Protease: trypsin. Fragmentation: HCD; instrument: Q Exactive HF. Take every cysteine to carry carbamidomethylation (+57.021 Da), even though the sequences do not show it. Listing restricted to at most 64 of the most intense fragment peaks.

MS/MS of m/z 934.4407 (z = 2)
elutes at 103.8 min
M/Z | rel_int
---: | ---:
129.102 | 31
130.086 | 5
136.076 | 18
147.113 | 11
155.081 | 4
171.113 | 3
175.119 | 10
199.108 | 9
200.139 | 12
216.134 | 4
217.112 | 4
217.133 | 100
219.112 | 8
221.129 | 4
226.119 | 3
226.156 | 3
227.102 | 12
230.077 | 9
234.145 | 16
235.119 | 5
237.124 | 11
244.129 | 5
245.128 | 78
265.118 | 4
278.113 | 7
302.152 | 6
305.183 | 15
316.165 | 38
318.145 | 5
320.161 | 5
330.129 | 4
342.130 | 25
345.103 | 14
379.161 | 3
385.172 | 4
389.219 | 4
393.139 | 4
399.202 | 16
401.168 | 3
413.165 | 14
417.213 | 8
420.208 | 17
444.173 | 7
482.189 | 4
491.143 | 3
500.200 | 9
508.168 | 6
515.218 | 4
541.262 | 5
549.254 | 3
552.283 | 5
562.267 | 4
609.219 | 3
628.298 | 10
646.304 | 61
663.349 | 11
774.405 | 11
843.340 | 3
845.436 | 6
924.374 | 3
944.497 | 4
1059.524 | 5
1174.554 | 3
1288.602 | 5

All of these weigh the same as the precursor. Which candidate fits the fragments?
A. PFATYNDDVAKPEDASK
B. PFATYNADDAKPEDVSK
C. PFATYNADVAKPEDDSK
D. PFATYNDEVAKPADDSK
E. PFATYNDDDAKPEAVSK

A (PFATYNDDVAKPEDASK). Ion matches (b and y): 16 for A, 8 for B, 7 for C, 8 for D and 10 for E.

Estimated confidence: near certain
Marked peaks: 147.11: y1, 234.15: y2, 305.18: y3, 420.21: y4, 549.25: y5, 646.30: y6, 774.41: y7, 845.44: y8, 944.50: y9, 1059.52: y10, 1174.55: y11, 1288.60: y12, 245.13: b2, 316.17: b3, 417.21: b4, 924.37: b8, 129.10: y1-H2O, 130.09: y1-NH3, 216.13: y2-H2O, 628.30: y6-H2O, 399.20: b4-H2O, 562.27: b5-H2O, 217.13: a2, 389.22: a4, 171.11: int(VA), 199.11: int(PE-CO), 200.14: int(AK), 219.11: int(FA), 226.16: int(KP), 227.10: int(PE), 230.08: int(ND), 237.12: int(TY-CO), 265.12: int(TY), 278.11: int(YN), 302.15: int(FAT-H2O), 320.16: int(FAT), 330.13: int(DDV), 342.13: int(PED), 345.10: int(NDD), 379.16: int(TYN), 393.14: int(YND), 401.17: int(DDVA), 413.17: int(PEDA), 444.17: int(NDDV), 500.20: int(PEDAS), 508.17: int(YNDD), 136.08: imm(Y)